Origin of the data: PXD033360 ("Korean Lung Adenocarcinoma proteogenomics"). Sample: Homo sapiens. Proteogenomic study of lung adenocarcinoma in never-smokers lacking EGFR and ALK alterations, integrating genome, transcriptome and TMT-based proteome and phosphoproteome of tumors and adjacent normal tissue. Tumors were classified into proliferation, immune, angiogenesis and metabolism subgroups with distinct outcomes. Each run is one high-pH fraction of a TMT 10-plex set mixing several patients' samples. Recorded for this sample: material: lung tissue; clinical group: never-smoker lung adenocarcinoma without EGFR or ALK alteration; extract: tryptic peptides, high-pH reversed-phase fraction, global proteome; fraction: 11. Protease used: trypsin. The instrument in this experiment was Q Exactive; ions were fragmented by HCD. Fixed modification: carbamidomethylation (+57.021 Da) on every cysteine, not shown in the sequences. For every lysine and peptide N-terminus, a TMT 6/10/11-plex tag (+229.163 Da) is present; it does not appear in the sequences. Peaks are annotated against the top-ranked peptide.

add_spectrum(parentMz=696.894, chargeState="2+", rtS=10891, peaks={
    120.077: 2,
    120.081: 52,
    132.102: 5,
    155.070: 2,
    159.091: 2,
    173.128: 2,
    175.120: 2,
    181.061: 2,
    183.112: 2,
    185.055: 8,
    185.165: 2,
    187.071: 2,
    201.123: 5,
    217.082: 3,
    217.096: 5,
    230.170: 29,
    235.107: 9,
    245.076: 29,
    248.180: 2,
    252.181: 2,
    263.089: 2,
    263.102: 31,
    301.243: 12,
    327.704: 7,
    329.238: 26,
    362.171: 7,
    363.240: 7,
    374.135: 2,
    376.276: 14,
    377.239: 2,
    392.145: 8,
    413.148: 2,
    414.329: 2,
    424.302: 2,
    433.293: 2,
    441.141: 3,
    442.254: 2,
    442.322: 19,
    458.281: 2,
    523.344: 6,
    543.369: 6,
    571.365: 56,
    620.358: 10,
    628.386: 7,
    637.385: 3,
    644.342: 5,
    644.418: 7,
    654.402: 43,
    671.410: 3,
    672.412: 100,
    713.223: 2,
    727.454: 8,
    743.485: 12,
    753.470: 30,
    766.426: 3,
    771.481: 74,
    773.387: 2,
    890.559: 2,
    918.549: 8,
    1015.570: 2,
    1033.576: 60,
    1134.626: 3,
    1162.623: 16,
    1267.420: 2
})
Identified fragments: 132.102: y1 +I, 329.238: b1 +V, 442.322: b2 +L, 571.365: b3 +E, 672.412: b4 +T, 771.481: b5 +V, 918.549: b6 +F, 1033.576: b7 +D, 1162.623: b8 +E, 654.402: b4-H2O, 753.470: b5-H2O, 1015.570: b7-H2O, 301.243: a1, 414.329: a2, 543.369: a3, 644.418: a4, 743.485: a5, 890.559: a6, 1134.626: a8, 173.128: internal TV-CO, 183.112: internal TV-H2O, 201.123: internal TV, 217.082: internal DE-CO, 235.107: internal FD-CO, 245.076: internal DE, 263.102: internal FD, 362.171: internal VFD, 374.135: internal FDE-H2O, 392.145: internal FDE, 120.081: imm(F), 230.170: whole tag
Rank 1: VLETVFDEVI - 0.99
Modifications: only the fixed ones
Molecular formula: C62[13C]4H106N11[15N]O20
Cleavages seen: 9 of 9
Protein match: Glycogenin-1 (GYG1, P46976)
Residues: 50-59
Taxon: Homo sapiens
Measured neutral mass: 1391.773 Da
Peptide ends: one end was not made by the enzyme
Stretches of unproven order: none